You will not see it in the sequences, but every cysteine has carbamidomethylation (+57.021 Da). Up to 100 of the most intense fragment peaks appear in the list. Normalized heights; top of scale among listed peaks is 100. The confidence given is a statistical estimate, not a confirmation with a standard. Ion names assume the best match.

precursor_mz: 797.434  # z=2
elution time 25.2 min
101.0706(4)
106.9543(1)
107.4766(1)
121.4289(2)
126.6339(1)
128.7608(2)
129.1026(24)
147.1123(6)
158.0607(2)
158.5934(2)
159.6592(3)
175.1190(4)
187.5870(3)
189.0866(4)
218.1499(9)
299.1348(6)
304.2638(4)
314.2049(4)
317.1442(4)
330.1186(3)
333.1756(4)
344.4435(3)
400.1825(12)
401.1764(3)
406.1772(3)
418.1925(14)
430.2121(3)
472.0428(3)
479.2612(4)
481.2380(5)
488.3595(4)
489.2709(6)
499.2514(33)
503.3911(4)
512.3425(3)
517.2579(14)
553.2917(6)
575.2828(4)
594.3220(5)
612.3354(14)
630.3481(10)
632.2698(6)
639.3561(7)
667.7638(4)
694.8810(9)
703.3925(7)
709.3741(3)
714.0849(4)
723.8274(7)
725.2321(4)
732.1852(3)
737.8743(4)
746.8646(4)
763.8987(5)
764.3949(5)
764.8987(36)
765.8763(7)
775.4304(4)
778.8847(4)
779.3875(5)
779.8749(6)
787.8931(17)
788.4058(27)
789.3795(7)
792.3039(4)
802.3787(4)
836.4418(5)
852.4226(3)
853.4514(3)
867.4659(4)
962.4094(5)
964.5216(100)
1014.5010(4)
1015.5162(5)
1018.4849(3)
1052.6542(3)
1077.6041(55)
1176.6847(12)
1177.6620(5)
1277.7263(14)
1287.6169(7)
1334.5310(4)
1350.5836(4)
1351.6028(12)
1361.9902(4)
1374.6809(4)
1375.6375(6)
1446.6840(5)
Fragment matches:
- imm. Q, 101.07
- y1-H2O, 129.10
- y1, 147.11
- b2, 189.09
- b3-H2O, 299.13
- int. TVL, 314.20
- b3, 317.14
- b4-H2O, 400.18
- b4, 418.19
- b5-H2O, 499.25
- b5, 517.26
- b6-H2O, 612.34
- b6, 630.35
- y11++, 639.36
- y12-NH3++, 694.88
- y12++, 703.39
- y7, 867.47
- y8, 964.52
- y9, 1077.60
- y10, 1176.68
- y11, 1277.73
Hits:
* STQTVLPYTATRQK (99%)
Bonds covered: 7 of 13 | Measured neutral mass: 1592.853 Da | Residues the ladder does not order: S1-T2, Y8-Q13

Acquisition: The sample: run type: standard. Note that fragmentation was by HCD. No biological sample was used; the peptides were synthesised.